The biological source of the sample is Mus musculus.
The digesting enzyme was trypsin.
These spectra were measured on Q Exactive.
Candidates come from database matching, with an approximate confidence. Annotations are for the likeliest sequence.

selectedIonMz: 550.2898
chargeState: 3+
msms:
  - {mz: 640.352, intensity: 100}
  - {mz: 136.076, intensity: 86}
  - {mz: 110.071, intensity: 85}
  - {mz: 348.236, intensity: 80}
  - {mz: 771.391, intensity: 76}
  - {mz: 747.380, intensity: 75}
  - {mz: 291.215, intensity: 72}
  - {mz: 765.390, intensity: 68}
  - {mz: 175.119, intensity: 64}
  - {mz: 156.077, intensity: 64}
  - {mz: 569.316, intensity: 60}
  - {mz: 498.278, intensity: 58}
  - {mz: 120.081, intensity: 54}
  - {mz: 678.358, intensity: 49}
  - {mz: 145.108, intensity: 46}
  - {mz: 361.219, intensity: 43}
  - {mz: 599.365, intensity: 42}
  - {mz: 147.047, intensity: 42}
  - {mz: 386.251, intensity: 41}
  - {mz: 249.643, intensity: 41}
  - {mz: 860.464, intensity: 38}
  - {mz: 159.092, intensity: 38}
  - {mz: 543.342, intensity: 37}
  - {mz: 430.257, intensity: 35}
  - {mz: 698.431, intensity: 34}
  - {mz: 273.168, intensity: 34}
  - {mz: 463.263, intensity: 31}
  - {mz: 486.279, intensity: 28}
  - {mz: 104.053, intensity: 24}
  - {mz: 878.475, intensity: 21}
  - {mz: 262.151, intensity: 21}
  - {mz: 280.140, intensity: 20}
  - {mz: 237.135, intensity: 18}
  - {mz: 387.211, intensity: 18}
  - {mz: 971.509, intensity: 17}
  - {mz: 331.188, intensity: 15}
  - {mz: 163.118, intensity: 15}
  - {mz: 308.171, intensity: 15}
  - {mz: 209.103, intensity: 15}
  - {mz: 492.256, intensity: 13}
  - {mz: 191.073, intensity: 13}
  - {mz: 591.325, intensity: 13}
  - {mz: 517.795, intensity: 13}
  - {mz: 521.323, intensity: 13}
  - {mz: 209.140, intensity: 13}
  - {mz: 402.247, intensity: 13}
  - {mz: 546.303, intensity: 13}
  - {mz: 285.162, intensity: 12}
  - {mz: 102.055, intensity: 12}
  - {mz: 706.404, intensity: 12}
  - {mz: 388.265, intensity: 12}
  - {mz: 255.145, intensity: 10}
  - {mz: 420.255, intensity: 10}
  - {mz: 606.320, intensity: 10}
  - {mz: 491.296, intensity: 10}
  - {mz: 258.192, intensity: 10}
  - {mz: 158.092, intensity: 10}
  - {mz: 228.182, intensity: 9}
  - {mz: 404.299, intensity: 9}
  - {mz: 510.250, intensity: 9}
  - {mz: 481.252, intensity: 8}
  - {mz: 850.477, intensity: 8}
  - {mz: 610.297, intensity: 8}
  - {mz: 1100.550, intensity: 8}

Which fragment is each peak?
175.119	y1+
262.151	y2+
361.219	y3+
498.278	y4+
249.643	y4++
569.316	y5+
285.162	y5++
640.352	y6+
771.391	y7+
971.509	y9+
1100.550	y10+
273.168	b1+
386.251	b2+
678.358	b4+
765.390	b5+
878.475	b6+
158.092	y1-NH3+
481.252	y4-NH3+
747.380	b5-H2O+
860.464	b6-H2O+
521.323	a3+
850.477	a6+
209.103	int(AH)
209.140	int(HV-CO)
237.135	int(HV)
280.140	int(AAH)
308.171	int(AHV)
102.055	imm E
104.053	imm M
110.071	imm H
136.076	imm Y
145.108	intact tag

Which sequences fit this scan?
* [+144.1021]-QLYESLMAAHVSR: 0.99